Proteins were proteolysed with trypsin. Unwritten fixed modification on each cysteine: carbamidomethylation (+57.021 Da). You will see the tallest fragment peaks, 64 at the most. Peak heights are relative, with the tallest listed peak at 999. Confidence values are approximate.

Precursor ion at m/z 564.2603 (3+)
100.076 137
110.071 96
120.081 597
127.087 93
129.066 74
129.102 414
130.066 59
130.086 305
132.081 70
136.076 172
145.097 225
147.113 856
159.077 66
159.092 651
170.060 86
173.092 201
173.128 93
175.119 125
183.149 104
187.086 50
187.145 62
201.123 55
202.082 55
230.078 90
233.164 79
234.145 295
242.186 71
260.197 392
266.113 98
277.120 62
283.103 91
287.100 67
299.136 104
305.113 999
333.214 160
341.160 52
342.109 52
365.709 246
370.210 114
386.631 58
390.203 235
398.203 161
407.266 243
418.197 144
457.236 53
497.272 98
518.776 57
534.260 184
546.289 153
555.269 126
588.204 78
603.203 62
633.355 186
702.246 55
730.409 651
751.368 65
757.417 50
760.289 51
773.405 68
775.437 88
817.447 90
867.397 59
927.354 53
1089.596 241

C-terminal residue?
Lysine, i.e. K.

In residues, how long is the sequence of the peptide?
17 amino acid residues.

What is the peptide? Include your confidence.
{"ATWGDGGDNSPSNVVSK": "99%"}

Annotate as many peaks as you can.
y1-18 129.102
y1-17 130.086
a2 145.097
y1 147.113
immonium W 159.092
b2 173.092
internal GDG 230.078
y2 234.145
internal GDN 287.100
internal NSP 299.136
y3 333.214
b3-18 341.160
y7^2+ 365.709
internal PSNV 398.203
y9-18^2+ 457.236
internal PSNVV 497.272
y6 633.355
y7 730.409
b8 760.289
y8 817.447

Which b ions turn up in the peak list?
b2 and b8.

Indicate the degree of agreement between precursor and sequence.
The computed m/z is 564.2604; the error is therefore -0.2 ppm.

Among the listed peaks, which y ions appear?
y1, y2, y3, y6, y7 and y8.

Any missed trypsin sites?
No missed cleavages.